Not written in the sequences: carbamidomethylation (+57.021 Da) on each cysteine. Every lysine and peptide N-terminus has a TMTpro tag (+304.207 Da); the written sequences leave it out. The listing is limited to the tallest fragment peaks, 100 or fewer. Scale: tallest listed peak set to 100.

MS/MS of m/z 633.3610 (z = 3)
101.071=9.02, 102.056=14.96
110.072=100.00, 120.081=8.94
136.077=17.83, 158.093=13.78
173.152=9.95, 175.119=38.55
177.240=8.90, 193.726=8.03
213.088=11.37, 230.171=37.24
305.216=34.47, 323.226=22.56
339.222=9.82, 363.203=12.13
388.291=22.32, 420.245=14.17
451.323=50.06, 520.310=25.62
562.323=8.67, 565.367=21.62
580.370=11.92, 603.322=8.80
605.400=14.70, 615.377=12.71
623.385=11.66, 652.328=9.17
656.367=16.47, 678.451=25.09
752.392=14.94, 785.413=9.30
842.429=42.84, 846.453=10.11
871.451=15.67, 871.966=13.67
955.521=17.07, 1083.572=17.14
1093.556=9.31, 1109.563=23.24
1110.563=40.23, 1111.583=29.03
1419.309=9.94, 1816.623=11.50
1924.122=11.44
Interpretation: STYEGLQHLNK (firm, 99%)
Modified residues: only the fixed ones; Elemental formula: C72[13C]14H138N18[15N]4O25; Mass error: +3.0 ppm; Share of listed intensity explained: 42%; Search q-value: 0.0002; Species: Mus musculus; Measured neutral mass: 1897.061 Da; Residues whose order the peaks leave open: S1-Y3
Explained peaks:
mz,ion
110.072,imm(H)
451.323,y1
842.429,b5
305.216,tag ion
678.451,y3
565.367,y2
136.077,imm(Y)
1083.572,b7
955.521,b6
656.367,b3
102.056,imm(E)
785.413,b4
101.071,imm(Q)

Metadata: Species: Mus musculus. Recorded for this sample: material: medial prefrontal cortex. Proteins were digested with trypsin. Spectra were acquired on Orbitrap Fusion Lumos.